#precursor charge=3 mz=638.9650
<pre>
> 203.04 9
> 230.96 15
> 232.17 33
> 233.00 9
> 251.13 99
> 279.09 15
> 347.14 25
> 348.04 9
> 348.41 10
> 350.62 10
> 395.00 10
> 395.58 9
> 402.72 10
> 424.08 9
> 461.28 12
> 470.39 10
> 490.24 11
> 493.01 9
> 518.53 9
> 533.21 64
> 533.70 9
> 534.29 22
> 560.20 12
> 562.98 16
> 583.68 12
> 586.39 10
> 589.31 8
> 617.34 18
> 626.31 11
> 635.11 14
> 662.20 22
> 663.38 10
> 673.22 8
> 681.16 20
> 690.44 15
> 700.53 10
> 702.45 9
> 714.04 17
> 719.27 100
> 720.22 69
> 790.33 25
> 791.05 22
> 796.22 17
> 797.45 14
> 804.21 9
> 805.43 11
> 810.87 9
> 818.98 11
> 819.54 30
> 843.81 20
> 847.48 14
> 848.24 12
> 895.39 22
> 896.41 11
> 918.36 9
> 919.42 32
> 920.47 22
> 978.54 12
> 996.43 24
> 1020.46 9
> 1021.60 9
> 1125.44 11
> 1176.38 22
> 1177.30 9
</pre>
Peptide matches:
- DYPLHLGVTEAGEGEDGR - 99%
Elemental formula: C81H123N23O31
Calculated monoisotopic mass: 1913.8755 Da
Matched intensity: 49%
Termini: one end was not made by the enzyme
Ions assigned: 232.17 y(2), 251.13 a(2), 279.09 b(2), 347.14 y(3), 533.21 y(5), 560.20 y(11)²⁺, 626.31 b(5), 662.20 y(6), 663.38 y(6) iso1, 714.04 y(14)²⁺, 719.27 y(7), 790.33 y(8), 818.98 y(16)²⁺, 895.39 b(8), 896.41 b(8) iso1, 919.42 y(9), 920.47 y(9) iso1, 996.43 b(9), 1020.46 y(10), 1125.44 b(10)

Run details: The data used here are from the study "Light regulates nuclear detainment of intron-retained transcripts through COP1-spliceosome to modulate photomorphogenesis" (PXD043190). Sampled organism(s): Arabidopsis thaliana. Sample details: genotype: DCS6 overexpression (YFP tag); treatment: immunoprecipitation bait DCS6 (YFP tag). The proteins had been digested by trypsin. Setup: Orbitrap Fusion, HCD. Fragment masses are of low resolution, good to about 0.5 m/z.